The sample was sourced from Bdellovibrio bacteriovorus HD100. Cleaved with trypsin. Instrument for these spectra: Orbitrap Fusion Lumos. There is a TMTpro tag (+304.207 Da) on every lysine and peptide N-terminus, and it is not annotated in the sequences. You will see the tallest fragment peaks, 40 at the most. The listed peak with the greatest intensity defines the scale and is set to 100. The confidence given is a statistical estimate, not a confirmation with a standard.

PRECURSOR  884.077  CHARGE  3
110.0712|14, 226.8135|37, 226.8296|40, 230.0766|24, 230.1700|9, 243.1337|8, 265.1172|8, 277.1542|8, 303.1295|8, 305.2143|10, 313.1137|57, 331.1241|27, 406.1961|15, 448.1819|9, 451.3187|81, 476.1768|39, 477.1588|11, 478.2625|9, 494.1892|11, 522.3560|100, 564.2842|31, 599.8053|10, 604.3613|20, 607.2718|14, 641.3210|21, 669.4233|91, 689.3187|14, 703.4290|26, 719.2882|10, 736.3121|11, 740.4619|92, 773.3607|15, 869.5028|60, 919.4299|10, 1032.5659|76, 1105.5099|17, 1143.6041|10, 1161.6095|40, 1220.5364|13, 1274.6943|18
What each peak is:
m/z 689.3187: y5
m/z 919.4299: y7
m/z 1105.5099: y8
m/z 1220.5364: y9
m/z 604.3613: b3
m/z 703.4290: b4
m/z 478.2625: b6^2
m/z 564.2842: b8^2
m/z 599.8053: b9^2
m/z 773.3607: b12^2
m/z 641.3210: b10-H2O^2
m/z 110.0712: H immonium
m/z 305.2143: tag ion
Hits:
1. IGEVHDGDATMDWMVQEQER: probable, 90%
PTMs: only the fixed ones | Molecular formula: C105[13C]7H173N29[15N]2O39S2 | Intensity explained: 19% | Bond coverage: 9 of 19 | Source protein: Elongation factor G 1 (fusA1, Q6MJ13) | Protein's organism: Bdellovibrio bacteriovorus | Residues whose order the peaks leave open: I1-E3, H5-D6, G7-D8, T10-M11, M14-V15, Q16-R20